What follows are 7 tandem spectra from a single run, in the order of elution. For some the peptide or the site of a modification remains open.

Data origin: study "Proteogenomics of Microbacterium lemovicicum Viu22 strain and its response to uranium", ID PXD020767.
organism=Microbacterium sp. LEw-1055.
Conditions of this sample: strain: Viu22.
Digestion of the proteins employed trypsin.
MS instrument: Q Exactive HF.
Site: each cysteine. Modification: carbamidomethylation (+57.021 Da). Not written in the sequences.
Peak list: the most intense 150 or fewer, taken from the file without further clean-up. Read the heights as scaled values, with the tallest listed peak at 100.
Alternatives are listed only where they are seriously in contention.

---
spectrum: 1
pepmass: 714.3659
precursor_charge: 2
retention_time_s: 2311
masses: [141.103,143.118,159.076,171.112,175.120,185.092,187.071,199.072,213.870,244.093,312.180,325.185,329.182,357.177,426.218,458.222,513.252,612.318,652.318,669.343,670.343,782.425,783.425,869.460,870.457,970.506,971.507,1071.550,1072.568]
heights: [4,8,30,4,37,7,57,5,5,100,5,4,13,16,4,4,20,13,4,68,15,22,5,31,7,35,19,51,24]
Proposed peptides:
- DAGLTTSIGVSNHR: high, 99%
Marked peaks: 244.093 = b3, 669.343 = y6, 187.071 = b2, 1071.550 = y10, 175.120 = y1, 970.506 = y9, 869.460 = y8, 159.076 = a2, 782.425 = y7, 513.252 = y4, 971.507 = y9 isotope, 357.177 = b4, 670.343 = y6 isotope, 612.318 = y5, 329.182 = a4, 143.118 = internal GL-CO, 870.457 = y8 isotope, 783.425 = y7 isotope, 312.180 = y2, 458.222 = b5, 426.218 = y3, 652.318 = y6-NH3, 171.112 = internal GL

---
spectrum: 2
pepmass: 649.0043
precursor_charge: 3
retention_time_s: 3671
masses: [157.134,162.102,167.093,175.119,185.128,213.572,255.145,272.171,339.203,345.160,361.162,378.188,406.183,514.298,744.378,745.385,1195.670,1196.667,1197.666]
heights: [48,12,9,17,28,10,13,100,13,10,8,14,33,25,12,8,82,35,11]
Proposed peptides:
- LACPNGHPLQLTEIEPR: fairly high, 90%
From protein: UvrABC system protein A (uvrA, A0A4Y3QQN8) | Protein positions: 269-285
Marked peaks: 272.171 = y2, 1195.670 = y10, 157.134 = a2, 1196.667 = y10 isotope, 406.183 = internal PNGH, 185.128 = b2, 514.298 = y4, 175.119 = y1, 255.145 = y2-NH3, 339.203 = internal PLQ, 1197.666 = y10 2nd isotope, 345.160 = b3

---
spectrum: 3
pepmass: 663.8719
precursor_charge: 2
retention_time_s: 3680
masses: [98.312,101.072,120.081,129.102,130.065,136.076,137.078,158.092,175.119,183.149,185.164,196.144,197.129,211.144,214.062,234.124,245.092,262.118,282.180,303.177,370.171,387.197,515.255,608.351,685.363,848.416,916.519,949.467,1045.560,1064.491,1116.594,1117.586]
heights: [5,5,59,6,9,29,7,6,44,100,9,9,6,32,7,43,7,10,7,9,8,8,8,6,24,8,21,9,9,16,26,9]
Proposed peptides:
- PIAEGASVLSVAGR: fairly high, 90%
Marked peaks: 183.149 = a2, 175.119 = y1, 211.144 = b2, 1116.594 = y12, 916.519 = y10, 1045.560 = y11, 303.177 = y3, 282.180 = b3, 158.092 = y1-NH3

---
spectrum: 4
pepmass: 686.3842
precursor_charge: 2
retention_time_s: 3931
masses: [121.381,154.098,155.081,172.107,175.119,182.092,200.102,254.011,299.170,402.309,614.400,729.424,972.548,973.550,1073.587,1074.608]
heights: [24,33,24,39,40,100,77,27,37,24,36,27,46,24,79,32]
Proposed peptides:
- QAVTGSVDVAGVLR: fairly high, 90%
Marked peaks: 182.092 = b2-H2O, 1073.587 = y11, 200.102 = b2, 972.548 = y10, 175.119 = y1, 172.107 = a2, 299.170 = b3, 614.400 = y6, 729.424 = y7, 973.550 = y10 isotope

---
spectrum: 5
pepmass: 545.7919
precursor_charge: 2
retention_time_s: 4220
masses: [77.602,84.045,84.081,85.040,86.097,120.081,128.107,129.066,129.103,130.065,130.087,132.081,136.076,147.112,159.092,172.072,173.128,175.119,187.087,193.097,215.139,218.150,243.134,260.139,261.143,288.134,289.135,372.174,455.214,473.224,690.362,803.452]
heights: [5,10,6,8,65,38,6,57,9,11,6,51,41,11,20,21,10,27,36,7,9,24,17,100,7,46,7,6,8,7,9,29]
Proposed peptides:
- TWLEETLAK: high, 98%
Marked peaks: 260.139 = a2, 86.097 = imm. L/I, 288.134 = b2, 803.452 = y7, 218.150 = y2, 159.092 = imm. W, 243.134 = internal LE, 147.112 = y1, 84.045 = imm. E-H2O, 215.139 = internal TL, 129.103 = y1-H2O, 690.362 = y6, 289.135 = b2 isotope, 261.143 = a2 isotope, 473.224 = internal LEET, 84.081 = imm. K-NH3, 372.174 = internal LEE, 130.087 = y1-NH3

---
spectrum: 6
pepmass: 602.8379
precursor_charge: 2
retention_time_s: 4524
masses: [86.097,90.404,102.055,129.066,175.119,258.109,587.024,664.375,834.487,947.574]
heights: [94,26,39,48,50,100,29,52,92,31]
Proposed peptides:
- AGELGLGGLYVR: fairly high, 90%
Marked peaks: 258.109 = b3, 86.097 = imm. L/I, 834.487 = y8, 664.375 = y6, 175.119 = y1, 129.066 = b2, 102.055 = imm. E, 947.574 = y9

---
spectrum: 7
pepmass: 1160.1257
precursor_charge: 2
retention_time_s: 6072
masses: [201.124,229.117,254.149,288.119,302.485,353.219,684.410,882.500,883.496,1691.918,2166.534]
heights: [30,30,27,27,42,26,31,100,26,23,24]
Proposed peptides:
- EVLSEAPGVVLDEVPTPLQAAGK: low, 60%
Marked peaks: 882.500 = y9, 684.410 = y7, 201.124 = a2, 229.117 = b2, 288.119 = internal SEA, 254.149 = internal PGV, 353.219 = internal PGVV, 883.496 = y9 isotope